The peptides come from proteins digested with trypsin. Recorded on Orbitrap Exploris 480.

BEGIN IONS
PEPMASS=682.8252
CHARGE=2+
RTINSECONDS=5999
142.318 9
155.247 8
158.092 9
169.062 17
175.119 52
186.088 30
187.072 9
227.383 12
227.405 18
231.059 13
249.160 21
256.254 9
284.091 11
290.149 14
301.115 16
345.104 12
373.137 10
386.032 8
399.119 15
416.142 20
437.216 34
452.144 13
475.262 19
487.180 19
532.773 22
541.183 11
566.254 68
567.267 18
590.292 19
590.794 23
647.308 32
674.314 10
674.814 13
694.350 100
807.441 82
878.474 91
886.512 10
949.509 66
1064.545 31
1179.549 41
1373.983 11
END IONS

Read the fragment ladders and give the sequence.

At charge 2+, a precursor m/z of 682.8252 gives a neutral mass of 1363.636 Da.

Here is the y series, read from the C-terminus and starting from water plus a proton (19.018):
y1 175.119: +156.101 = R
y2 290.149: +115.030 = D
y3 437.216: +147.067 = F
y4 566.254: +129.038 = E
y5 694.350: +128.096 = K
y6 807.441: +113.091 = L/I
y7 878.474: +71.033 = A
y8 949.509: +71.035 = A
y9 1064.545: +115.036 = D
Remaining mass between the last y ion and MH+: 300.10 = unidentified residues

The b series is read from the N-terminus and starts from a proton (1.007):
b2 186.088: +185.081 = a gap consistent with A + N, or G + Q
b3 301.115: +115.027 = D
b4 416.142: +115.027 = D
b5 487.180: +71.038 = A

Combined: {185.081}DDAALKEFDR. These steps give only the mass of each gap. L stands for leucine or isoleucine, which have the same mass.

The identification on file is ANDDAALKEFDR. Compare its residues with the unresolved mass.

- AN: calculated 185.080, observed 185.081
Peptide mass: 1363.637 Da (calculated).

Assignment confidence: 0.99
Matched peaks: 175.12 (y1); 290.15 (y2); 437.22 (y3); 566.25 (y4); 694.35 (y5); 807.44 (y6); 878.47 (y7); 949.51 (y8); 475.26 (y8++); 1064.55 (y9); 532.77 (y9++); 1179.55 (y10); 590.29 (y10++); 647.31 (y11++); 186.09 (b2); 301.12 (b3); 416.14 (b4); 487.18 (b5); 169.06 (b2-NH3); 284.09 (b3-NH3); 399.12 (b4-NH3); 541.18 (b6-NH3); 158.09 (a2); 674.31 (precursor-NH3++); 187.07 (int DA); 231.06 (int DD); 345.10 (int NDD); 373.14 (int DDAA); 590.79 (y10++ isotope); 674.81 (precursor-NH3++ isotope)